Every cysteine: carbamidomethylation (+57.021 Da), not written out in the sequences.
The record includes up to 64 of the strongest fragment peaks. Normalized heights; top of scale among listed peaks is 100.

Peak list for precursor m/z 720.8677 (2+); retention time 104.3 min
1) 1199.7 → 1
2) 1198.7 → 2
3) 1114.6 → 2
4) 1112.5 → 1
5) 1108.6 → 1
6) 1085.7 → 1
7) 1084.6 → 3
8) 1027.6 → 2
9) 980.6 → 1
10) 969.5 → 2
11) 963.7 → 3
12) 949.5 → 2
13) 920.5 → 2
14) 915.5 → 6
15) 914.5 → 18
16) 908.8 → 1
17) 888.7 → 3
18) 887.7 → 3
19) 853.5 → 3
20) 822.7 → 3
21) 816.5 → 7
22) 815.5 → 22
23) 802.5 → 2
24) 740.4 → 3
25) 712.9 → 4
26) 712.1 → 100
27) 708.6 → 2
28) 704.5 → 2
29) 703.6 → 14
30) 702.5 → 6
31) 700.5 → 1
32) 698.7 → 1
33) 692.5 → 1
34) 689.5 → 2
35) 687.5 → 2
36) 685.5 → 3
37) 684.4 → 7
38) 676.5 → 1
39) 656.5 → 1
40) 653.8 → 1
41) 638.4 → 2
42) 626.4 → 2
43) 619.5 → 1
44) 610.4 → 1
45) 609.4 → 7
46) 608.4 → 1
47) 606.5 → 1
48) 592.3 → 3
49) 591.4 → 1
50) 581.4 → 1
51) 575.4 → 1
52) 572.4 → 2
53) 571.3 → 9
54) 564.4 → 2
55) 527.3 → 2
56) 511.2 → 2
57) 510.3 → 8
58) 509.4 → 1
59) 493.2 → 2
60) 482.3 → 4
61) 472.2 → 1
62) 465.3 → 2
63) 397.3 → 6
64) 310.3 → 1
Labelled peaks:
m/z 712.1: p-H2O++
m/z 815.5: y6
m/z 914.5: y7
m/z 571.3: y4
m/z 510.3: b5-NH3
m/z 609.4: b6-NH3
m/z 816.5: y6 13C
m/z 684.4: y5
m/z 915.5: y7 13C
m/z 397.3: b4-NH3
m/z 1084.6: y9
m/z 853.5: b8-NH3
m/z 740.4: b7-NH3
m/z 685.5: y5 13C
m/z 1114.6: b10-NH3
m/z 572.4: y4 13C
m/z 1198.7: y10
m/z 527.3: b5
m/z 511.2: b5-NH3 13C
m/z 610.4: b6-NH3 13C
m/z 1085.7: y9 13C
m/z 1199.7: y10 13C
Match: QNNGLVMINFYK [firm]
Modified residues: none
Error: -1.6 ppm
Matched intensity: 70%
Order not shown by the fragments: Q1-N2, G4-L5, N9-K12

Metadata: The sample was sourced from Magallana gigas. Sample conditions: material: gill mitochondria; extract: phosphoprotein-enriched mitochondrial proteins. For digestion, trypsin was used. Fragmented by CID. Fragments were measured at unit resolution, so match them within 0.5 m/z.